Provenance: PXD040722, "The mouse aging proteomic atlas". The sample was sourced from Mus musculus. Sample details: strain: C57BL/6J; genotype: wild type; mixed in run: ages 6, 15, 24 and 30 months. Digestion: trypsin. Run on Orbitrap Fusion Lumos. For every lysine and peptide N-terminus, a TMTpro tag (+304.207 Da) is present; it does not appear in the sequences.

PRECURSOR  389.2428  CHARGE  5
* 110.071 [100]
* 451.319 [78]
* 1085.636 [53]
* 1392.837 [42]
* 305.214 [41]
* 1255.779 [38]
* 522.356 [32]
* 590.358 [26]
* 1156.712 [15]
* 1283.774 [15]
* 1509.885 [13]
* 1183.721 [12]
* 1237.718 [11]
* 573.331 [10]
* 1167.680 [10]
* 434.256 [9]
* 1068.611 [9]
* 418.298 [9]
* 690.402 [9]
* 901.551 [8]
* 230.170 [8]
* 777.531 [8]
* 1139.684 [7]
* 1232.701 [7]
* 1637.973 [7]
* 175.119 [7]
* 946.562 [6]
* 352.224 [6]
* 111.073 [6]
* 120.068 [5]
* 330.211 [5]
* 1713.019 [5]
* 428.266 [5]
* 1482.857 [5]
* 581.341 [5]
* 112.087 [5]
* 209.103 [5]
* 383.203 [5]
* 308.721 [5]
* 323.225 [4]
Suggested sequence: ERIPERVVHAK
Conf.: 0.99
Mods: only the fixed ones
Molecular formula: C74[13C]14H150N22[15N]4O22
Calculated monoisotopic mass: 1941.1769 Da
Mass error: +0.4 ppm
Intensity explained: 70%
Order taken from the database: P4-R6
Peak annotations: H immonium (110.071); H immonium 13C (111.073); R-NH3 immonium (112.087); internal HA (209.103); cleaved tag (305.214); y3²⁺ (330.211); b3²⁺ (352.224); internal PER (383.203); b1 (434.256); y1 (451.319); y2 (522.356); b2-NH3 (573.331); internal PERVV (581.341); b2 (590.358); b6-NH3 (1068.611); b6 (1085.636); b7-NH3 (1167.680); a8 (1255.779); b8 (1283.774)